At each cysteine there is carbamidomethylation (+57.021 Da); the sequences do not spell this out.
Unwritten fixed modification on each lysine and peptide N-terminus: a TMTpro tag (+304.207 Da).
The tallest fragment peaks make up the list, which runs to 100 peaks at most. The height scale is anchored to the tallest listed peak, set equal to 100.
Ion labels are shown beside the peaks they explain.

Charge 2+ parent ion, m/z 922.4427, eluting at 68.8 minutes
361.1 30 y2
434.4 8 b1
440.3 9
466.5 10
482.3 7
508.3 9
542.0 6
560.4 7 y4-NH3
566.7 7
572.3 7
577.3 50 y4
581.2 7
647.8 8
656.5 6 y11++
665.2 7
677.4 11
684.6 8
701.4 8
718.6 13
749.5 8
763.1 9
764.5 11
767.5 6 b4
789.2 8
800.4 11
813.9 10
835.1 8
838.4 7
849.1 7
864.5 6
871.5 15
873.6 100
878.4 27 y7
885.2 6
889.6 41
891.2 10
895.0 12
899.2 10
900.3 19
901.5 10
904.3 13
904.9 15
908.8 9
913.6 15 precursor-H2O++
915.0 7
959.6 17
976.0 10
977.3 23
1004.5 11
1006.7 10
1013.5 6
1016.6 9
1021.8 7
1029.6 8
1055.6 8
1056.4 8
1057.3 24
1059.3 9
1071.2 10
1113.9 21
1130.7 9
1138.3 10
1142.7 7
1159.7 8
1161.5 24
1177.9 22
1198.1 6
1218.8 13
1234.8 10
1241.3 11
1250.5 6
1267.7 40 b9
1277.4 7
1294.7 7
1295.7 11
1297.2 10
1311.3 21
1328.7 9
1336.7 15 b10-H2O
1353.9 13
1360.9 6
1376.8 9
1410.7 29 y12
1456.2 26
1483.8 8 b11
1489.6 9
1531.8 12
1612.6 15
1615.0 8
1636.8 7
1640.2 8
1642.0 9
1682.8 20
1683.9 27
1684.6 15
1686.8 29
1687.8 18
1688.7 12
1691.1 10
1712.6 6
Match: EVSFQAT[+27.9949]GDSEWR
Posterior probability: 80%
Runners-up: n/a
Measured neutral mass: 1842.871 Da

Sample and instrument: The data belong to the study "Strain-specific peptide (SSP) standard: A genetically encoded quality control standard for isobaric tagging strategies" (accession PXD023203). Source species: Mus musculus. Experimental condition: material: liver; mixed channels: liver from 8 mouse strains (129S1/SvImJ, A/J, C57BL/6J, CAST/EiJ, NOD/ShiLtJ, NZO/HlLtJ, PWK/PhJ, WSB/EiJ). The enzyme used for digestion was trypsin. MS2 spectra: CID, acquired on Orbitrap Eclipse. Fragments were measured at unit resolution, so match them within 0.5 m/z.